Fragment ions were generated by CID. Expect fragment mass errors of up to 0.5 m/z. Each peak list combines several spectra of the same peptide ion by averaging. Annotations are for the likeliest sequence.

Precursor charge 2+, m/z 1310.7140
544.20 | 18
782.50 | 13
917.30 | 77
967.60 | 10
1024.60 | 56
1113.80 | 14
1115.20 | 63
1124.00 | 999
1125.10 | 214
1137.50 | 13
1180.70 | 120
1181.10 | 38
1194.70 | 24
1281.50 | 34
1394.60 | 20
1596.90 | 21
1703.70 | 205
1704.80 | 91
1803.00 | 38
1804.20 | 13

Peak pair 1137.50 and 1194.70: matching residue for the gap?
Gap 57.20: glycine (G), residue mass 57.02.

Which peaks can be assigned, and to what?
mz,ion
782.50,y6+
967.60,y8+
1024.60,y9+
1137.50,y10+
1194.70,y11+
1281.50,y12+
1703.70,y16+
1803.00,y17+
1124.00,y21++
1180.70,y22++
917.30,b8+
1596.90,b15+
1115.20,y21-H2O++
1704.80,y16+ isotope
1804.20,y17+ isotope

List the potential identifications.
FILPPSYVPVILSGLGGQMTFIDR [very strong, 99%]

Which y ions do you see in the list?
y6, y8, y9, y10, y11, y12, y16, y17, y21 and y22.